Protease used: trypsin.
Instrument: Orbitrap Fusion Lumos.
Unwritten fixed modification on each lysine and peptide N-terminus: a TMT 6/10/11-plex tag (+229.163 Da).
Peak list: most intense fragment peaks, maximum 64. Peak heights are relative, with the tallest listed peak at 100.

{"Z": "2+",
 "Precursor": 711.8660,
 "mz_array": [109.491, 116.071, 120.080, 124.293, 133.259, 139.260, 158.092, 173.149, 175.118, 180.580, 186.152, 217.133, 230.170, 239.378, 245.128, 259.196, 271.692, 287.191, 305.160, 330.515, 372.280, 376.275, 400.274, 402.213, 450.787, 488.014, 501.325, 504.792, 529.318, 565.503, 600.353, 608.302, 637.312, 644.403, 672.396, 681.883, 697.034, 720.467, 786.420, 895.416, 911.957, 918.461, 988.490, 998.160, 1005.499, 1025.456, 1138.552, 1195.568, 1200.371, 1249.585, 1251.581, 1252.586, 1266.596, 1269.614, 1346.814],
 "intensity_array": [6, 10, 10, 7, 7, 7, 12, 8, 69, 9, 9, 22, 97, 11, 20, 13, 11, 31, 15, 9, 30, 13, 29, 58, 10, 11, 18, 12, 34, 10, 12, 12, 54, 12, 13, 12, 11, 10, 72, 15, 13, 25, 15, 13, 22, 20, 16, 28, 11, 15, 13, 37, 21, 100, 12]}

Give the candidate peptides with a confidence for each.
1. GLEAADMSPFR (very high, 99%)

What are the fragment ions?
m/z 175.118: y1 +R
m/z 637.312: y5
m/z 287.191: b1 +G
m/z 400.274: b2 +L
m/z 529.318: b3 +E
m/z 600.353: b4 +A
m/z 786.420: b6 +AD
m/z 158.092: y1-NH3
m/z 305.160: y2-NH3
m/z 402.213: y3-NH3
m/z 259.196: a1
m/z 372.280: a2
m/z 501.325: a3
m/z 120.080: Imm-F
m/z 230.170: cleaved tag

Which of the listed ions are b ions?
b1, b2, b3, b4 and b6.

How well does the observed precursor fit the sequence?
By calculation the m/z is 711.8661, which means an error of -0.1 ppm.

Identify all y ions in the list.
y1 and y5.